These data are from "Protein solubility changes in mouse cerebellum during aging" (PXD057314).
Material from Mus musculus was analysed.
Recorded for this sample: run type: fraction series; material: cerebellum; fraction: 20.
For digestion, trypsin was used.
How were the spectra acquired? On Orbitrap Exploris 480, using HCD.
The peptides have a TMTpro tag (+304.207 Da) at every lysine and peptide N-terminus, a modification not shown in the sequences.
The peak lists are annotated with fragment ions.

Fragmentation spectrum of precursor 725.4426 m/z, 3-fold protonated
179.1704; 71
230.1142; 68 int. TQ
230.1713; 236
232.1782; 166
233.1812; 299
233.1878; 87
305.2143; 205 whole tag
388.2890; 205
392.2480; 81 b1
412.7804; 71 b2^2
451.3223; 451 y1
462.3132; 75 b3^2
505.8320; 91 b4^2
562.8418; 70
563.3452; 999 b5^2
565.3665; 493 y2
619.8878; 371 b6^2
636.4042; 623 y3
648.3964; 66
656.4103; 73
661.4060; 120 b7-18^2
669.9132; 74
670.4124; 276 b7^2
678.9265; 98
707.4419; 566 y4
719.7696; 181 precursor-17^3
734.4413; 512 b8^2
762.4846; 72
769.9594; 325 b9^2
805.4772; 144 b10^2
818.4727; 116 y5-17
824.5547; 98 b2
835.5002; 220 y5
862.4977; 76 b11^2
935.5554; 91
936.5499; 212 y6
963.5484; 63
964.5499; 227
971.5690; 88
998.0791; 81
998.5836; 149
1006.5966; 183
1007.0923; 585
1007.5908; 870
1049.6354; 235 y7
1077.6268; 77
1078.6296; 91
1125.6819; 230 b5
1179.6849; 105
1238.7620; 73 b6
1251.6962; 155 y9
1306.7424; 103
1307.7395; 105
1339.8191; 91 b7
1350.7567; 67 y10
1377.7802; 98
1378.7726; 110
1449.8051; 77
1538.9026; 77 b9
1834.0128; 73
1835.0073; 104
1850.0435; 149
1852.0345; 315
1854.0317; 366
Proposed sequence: SKVSDLTQAANK
Assignment confidence: secure, 99%
Modifications: only the fixed ones
Elemental formula: C76[13C]21H167N19[15N]6O29
Calculated mass: 2173.2888 Da
Mass error: +7.9 ppm
Share of listed intensity explained: 56%
Cleavages seen: 11 of 11
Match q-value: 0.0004